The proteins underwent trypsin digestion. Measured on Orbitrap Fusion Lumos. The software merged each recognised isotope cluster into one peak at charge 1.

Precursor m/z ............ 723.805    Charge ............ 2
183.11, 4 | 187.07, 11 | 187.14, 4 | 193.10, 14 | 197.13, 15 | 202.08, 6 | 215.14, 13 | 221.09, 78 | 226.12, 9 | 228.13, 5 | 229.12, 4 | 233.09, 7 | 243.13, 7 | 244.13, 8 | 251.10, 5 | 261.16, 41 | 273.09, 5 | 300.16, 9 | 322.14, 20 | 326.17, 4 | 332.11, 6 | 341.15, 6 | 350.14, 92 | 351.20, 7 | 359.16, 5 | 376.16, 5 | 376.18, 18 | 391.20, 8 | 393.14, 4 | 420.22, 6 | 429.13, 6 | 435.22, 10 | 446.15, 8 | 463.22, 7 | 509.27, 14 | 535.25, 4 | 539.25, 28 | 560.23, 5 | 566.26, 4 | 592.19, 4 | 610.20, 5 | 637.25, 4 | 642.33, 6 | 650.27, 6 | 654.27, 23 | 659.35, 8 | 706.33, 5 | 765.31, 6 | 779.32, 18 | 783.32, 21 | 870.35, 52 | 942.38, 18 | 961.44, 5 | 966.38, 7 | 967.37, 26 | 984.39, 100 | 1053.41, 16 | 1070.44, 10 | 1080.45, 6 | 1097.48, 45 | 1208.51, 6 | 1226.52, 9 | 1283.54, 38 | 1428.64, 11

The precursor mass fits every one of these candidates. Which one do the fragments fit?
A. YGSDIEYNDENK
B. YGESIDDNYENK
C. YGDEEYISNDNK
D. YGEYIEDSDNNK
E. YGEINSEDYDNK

Pick E, YGEINSEDYDNK. b and y ion matches: 5 for A, 6 for B, 6 for C, 7 for D and 13 for E.

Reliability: 99%
Peak annotations: 187.07 internal-GE | 193.10 a2 | 202.08 internal-NS | 215.14 internal-EI-CO | 221.09 b2 | 228.13 internal-IN | 243.13 internal-EI | 244.13 y2-NH3 | 261.16 y2 | 300.16 internal-GEI | 322.14 a3 | 332.11 internal-SED | 350.14 b3 | 359.16 y3-NH3 | 376.18 y3 | 393.14 internal-YDN | 435.22 a4 | 446.15 internal-NSED | 463.22 b4 | 539.25 y4 | 560.23 b5-NH3 | 637.25 y5-NH3 | 654.27 y5 | 765.31 y6-H2O | 783.32 y6 | 870.35 y7 | 966.38 y8-H2O | 967.37 y8-NH3 | 984.39 y8 | 1053.41 b9-H2O | 1080.45 y9-NH3 | 1097.48 y9 | 1208.51 y10-H2O | 1226.52 y10 | 1283.54 y11